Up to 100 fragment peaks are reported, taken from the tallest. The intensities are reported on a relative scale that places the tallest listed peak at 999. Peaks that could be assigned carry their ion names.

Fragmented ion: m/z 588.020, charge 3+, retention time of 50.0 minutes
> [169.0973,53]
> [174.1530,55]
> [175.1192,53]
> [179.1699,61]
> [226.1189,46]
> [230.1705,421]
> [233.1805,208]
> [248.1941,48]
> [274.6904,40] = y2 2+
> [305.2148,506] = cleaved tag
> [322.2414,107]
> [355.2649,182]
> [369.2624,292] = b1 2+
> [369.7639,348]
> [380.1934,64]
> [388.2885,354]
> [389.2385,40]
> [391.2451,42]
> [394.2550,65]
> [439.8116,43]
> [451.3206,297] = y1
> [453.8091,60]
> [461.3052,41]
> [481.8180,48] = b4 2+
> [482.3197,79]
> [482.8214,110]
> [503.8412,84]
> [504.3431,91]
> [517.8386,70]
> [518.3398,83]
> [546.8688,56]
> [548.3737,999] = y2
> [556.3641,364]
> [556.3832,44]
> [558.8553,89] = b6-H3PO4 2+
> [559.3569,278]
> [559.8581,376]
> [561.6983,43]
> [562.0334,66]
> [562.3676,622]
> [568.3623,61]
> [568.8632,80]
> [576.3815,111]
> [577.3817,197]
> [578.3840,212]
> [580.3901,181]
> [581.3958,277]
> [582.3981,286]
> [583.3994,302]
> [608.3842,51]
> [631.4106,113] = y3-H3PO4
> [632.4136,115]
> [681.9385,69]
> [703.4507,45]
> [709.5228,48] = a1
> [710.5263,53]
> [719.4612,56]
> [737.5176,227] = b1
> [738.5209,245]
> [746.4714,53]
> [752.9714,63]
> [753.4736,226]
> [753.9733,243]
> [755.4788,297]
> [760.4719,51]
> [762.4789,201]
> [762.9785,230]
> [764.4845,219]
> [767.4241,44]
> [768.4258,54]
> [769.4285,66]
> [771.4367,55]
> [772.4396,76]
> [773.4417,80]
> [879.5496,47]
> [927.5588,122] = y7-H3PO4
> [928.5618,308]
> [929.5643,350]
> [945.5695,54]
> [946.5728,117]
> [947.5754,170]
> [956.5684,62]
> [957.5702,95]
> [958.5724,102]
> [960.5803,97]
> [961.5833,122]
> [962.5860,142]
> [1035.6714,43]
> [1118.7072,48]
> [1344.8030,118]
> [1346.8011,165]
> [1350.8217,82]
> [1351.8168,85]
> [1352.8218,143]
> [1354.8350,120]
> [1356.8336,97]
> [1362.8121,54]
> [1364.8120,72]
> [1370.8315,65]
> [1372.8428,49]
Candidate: (+304.21)-K(+304.21)PAGAT(+79.97)PK(+304.21)
Confidence: secure
Formula: C58[13C]21H136N13[15N]6O22P
Calculated monoisotopic mass: 1761.0372 Da
Intensity explained: 19%
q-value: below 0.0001
Protein match: Histone H1.5 (H1-5, P16401)
Position in protein: 133-140
Measured neutral mass: 1761.038 Da
Order taken from the database: P2-G4, A5-T6

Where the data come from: The sample originates from Homo sapiens. Conditions of this sample: material: cortical organoids. Proteins were cut into peptides with trypsin. Fragmentation: HCD; instrument: Orbitrap Fusion Lumos.